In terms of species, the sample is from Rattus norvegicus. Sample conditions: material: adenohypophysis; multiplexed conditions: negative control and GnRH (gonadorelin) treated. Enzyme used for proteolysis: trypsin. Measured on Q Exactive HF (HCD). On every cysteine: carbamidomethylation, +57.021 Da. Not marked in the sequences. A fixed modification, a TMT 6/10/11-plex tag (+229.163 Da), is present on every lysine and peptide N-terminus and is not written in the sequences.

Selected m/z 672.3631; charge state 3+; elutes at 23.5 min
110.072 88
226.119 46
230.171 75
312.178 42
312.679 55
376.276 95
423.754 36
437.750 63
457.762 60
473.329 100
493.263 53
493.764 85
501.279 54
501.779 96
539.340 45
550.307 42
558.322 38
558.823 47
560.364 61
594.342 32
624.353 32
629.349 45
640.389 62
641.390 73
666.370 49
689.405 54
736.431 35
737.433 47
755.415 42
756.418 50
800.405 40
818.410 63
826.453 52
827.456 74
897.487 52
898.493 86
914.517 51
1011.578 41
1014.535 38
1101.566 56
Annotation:
  376.276 y(1)+
  473.329 y(2)+
  560.364 y(3)+
  689.405 y(4)+
  914.517 y(6)+
  457.762 y(6)++
  501.279 y(7)++
  818.410 b(6)+
  1014.535 b(8)+
  1101.566 b(9)+
  897.487 y(6)-NH3+
  800.405 b(6)-H2O+
  230.171 intact tag
Putative peptide: ETPSSSPVSPQESPK
Conf.: 99%
Monoisotopic mass: 2014.0624 Da
Error: +2.5 ppm
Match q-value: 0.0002
Neutral mass: 2014.067 Da
Order not fixed by the main ion series: E1-S6, P7-V8, P10-Q11